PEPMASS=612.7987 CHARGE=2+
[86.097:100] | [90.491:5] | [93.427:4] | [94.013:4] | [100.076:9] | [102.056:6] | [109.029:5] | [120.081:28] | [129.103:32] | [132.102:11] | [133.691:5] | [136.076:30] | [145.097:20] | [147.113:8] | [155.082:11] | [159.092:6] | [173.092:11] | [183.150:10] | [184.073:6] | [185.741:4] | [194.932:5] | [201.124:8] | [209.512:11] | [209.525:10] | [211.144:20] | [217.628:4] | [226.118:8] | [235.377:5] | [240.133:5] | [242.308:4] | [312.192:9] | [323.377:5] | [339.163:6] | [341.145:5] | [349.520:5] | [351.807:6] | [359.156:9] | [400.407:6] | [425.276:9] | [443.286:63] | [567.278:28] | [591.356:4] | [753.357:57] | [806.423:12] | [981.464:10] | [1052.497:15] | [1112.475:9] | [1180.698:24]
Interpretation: ATADIWGDFTK
Estimated probability: 99%
Modified residues: none | Chemical formula: C56H81N13O18 | Calculated mass: 1223.5823 Da | Mass error: +0.5 ppm | Matched intensity: 51% | Bonds covered: 6 of 10 | From protein: Adaptin ear-binding coat-associated protein 2 (NECAP2, Q9NVZ3) | Taxon: Homo sapiens | Measured neutral mass: 1223.583 Da | Residues whose order the peaks leave open: A1-T2, G7-T10
Peak labels:
  86.097 immonium L/I
  120.081 immonium F
  129.103 y1-H2O
  145.097 a2
  147.113 y1
  155.082 b2-H2O
  159.092 immonium W
  173.092 b2
  226.118 b3-H2O
  341.145 b4-H2O
  359.156 b4
  567.278 y5
  753.357 y6
  981.464 y8
  1052.497 y9

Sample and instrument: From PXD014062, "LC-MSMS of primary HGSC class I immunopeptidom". Organism of origin: Homo sapiens. Sample details: material: ovarian tumor tissue; clinical group: high-grade serous ovarian carcinoma; extract: MHC class I immunoprecipitated peptides (W6/32). Was there a digestion step? No, the peptides were measured without protease treatment. MS/MS acquired on Q Exactive HF.